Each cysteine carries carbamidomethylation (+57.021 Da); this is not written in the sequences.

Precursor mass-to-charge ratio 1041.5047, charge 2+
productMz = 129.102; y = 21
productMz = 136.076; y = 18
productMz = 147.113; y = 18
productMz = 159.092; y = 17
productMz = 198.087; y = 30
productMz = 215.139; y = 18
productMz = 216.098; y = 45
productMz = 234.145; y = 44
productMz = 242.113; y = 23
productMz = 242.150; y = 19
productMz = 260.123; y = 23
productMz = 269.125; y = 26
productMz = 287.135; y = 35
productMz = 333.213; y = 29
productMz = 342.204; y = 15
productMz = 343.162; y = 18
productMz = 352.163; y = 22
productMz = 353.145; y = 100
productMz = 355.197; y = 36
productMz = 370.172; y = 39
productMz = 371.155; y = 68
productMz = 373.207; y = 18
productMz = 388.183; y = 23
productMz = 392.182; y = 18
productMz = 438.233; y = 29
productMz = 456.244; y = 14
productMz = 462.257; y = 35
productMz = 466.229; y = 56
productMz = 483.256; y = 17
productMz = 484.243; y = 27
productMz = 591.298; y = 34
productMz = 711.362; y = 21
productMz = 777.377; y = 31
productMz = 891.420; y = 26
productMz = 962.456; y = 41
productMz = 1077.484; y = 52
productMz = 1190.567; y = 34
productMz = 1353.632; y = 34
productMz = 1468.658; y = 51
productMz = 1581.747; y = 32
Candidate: QSATLLDYIDANWEEVSK, probability 99%
Mods: none
Precursor error: -0.2 ppm
Bond coverage: 16 of 17
Neutral mass: 2080.995 Da
Order not shown by the fragments: Q1-S2
Fragment assignments:
productMz = 129.102; y = 21; ion = y1-H2O
productMz = 136.076; y = 18; ion = Y immonium
productMz = 147.113; y = 18; ion = y1
productMz = 159.092; y = 17; ion = W immonium
productMz = 198.087; y = 30; ion = b2-H2O
productMz = 215.139; y = 18; ion = TL internal
productMz = 216.098; y = 45; ion = b2
productMz = 234.145; y = 44; ion = y2
productMz = 242.113; y = 23; ion = SAT-H2O internal
productMz = 242.150; y = 19; ion = unknown
productMz = 260.123; y = 23; ion = SAT internal
productMz = 269.125; y = 26; ion = b3-H2O
productMz = 287.135; y = 35; ion = b3
productMz = 333.213; y = 29; ion = y3
productMz = 342.204; y = 15; ion = LLD internal
productMz = 343.162; y = 18; ion = unknown
productMz = 352.163; y = 22; ion = unknown
productMz = 353.145; y = 100; ion = unknown
productMz = 355.197; y = 36; ion = unknown
productMz = 370.172; y = 39; ion = b4-H2O
productMz = 371.155; y = 68; ion = b4-NH3
productMz = 373.207; y = 18; ion = SATL internal
productMz = 388.183; y = 23; ion = b4
productMz = 392.182; y = 18; ion = LDY internal
productMz = 438.233; y = 29; ion = unknown
productMz = 456.244; y = 14; ion = unknown
productMz = 462.257; y = 35; ion = y4
productMz = 466.229; y = 56; ion = unknown
productMz = 483.256; y = 17; ion = b5-H2O
productMz = 484.243; y = 27; ion = b5-NH3
productMz = 591.298; y = 34; ion = y5
productMz = 711.362; y = 21; ion = b7-H2O
productMz = 777.377; y = 31; ion = y6
productMz = 891.420; y = 26; ion = y7
productMz = 962.456; y = 41; ion = y8
productMz = 1077.484; y = 52; ion = y9
productMz = 1190.567; y = 34; ion = y10
productMz = 1353.632; y = 34; ion = y11
productMz = 1468.658; y = 51; ion = y12
productMz = 1581.747; y = 32; ion = y13

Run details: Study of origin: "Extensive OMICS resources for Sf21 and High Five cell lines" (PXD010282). Species in the dataset: Spodoptera frugiperda and Trichoplusia ni. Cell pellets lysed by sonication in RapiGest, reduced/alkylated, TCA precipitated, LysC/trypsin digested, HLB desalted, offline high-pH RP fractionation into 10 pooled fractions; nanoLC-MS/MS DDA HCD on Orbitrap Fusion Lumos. Conditions of this sample: strain: Sf21; material: cells; extract: tryptic peptides, high pH reversed-phase prefractionated; method: MaxQuant Andromeda peak list, HCD FTMS. Protease for the digest: trypsin. Fragments with a clear isotope pattern were recalculated as singly charged ions.